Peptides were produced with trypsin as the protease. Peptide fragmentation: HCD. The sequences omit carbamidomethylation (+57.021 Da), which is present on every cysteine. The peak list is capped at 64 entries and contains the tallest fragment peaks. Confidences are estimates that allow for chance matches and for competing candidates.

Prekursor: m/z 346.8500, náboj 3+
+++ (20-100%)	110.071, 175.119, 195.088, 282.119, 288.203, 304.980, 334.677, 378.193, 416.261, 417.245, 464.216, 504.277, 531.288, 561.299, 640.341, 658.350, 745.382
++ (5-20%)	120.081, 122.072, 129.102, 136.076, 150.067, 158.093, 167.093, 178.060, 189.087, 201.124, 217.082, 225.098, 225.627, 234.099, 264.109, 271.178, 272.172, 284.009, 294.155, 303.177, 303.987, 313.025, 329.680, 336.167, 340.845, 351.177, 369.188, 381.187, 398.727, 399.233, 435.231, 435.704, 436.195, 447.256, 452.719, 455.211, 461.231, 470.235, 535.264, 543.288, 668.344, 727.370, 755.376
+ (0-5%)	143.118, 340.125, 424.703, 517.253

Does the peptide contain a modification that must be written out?
No.

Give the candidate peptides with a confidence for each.
VGHSPGSELR
Confidence: 99%

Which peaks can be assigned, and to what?
110.071 Imm-H
129.102 a2
158.093 y1-17
167.093 internal-GH-28
175.119 y1
189.087 internal-SE-28
195.088 internal-GH
217.082 internal-SE
225.098 internal-HS
264.109 internal-GHS-18
271.178 y2-17
282.119 internal-GHS
288.203 y2
294.155 b3
329.680 y6(2+)
340.845 precursor-18(3+)
381.187 b4
399.233 y3-18
417.245 y3
461.231 y9-18(2+)
470.235 y9(2+)
504.277 y4
517.253 b6-18
535.264 b6
543.288 y5-18
561.299 y5
640.341 y6-18
658.350 y6
727.370 y7-18
745.382 y7

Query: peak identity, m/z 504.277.
m/z 504.277, ion y4, the last 4 residues (SELR), charge 1+.

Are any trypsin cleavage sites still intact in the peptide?
No.

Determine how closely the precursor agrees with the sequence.
theoretical_mz=346.8491; error=+2.7 ppm.

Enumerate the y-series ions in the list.
y1, y2, y3, y4, y5, y6, y7 and y9.